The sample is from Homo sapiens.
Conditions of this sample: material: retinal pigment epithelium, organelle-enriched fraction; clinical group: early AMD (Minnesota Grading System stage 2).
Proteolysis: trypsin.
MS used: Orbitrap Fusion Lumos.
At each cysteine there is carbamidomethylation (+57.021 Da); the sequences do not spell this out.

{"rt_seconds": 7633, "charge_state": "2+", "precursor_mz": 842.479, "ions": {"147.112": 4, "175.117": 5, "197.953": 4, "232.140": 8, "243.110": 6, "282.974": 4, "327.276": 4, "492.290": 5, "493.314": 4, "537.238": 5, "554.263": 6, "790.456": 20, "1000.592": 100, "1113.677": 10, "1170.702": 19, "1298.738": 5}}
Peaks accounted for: y1 +R 175.12, y2 +G 232.14, y4 +FI 492.29, y7 +GLQ 790.46, y9 +PI 1000.59, y10 +L 1113.68, y11 +G 1170.70, y12 +Q 1298.74, b6-NH3 554.26, internal NQ 243.11
Putative peptide: ALSNQGLPIGLQFIGR - 99%
Calculated monoisotopic mass: 1682.9468 Da; Matched intensity: 88%; Bonds covered: 8 of 15; Measured neutral mass: 1682.943 Da; Cleavage: one end was not made by the enzyme; Order taken from the database: A1-N4, P8-I9, G10-Q12, F13-I14